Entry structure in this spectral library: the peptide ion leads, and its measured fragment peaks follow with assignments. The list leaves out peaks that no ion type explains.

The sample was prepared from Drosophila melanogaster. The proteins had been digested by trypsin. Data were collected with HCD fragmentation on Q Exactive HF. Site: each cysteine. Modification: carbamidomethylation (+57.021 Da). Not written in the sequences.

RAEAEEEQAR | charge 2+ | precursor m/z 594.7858
[
| 84.045 | 7.73 | Imm-E-H2O
| 101.071 | 5.84 | Imm-Q
| 102.056 | 7.09 | Imm-E
| 112.088 | 8.74 | Imm-R-NH3
| 157.109 | 14.14 | y1-H2O
| 158.093 | 14.47 | y1-NH3
| 175.119 | 40.22 | y1
| 201.087 | 1.39 | internal-AE
| 211.119 | 4.18 | b2-NH3
| 228.146 | 2.15 | b2
| 229.130 | 10.75 | y2-NH3
| 246.155 | 4.55 | y2
| 329.193 | 3.68 | a3
| 339.178 | 1.38 | b3-H2O
| 340.162 | 5.33 | b3-NH3
| 357.188 | 16.12 | b3
| 374.215 | 19.89 | y3
| 408.181 | 3.86 | b7^2
| 428.227 | 4.81 | b4
| 503.258 | 14.89 | y4
| 529.273 | 2.09 | a5
| 540.243 | 3.79 | b5-NH3
| 557.269 | 17.96 | b5
| 585.781 | 7.91 | p-H2O^2
| 586.272 | 100.00 | p-NH3^2
| 632.302 | 12.72 | y5
| 658.318 | 3.68 | a6
| 669.284 | 4.55 | b6-NH3
| 686.310 | 24.66 | b6
| 761.340 | 4.12 | y6
| 787.359 | 5.23 | a7
| 798.331 | 1.46 | b7-NH3
| 815.354 | 28.24 | b7
| 832.381 | 18.27 | y7
| 915.419 | 3.59 | a8
| 926.392 | 1.97 | b8-NH3
| 943.417 | 15.22 | b8
| 961.421 | 10.74 | y8
| 986.456 | 9.60 | a9
| 1014.451 | 10.92 | b9
| 1032.464 | 20.99 | y9
]
Confidence: almost certain, 99%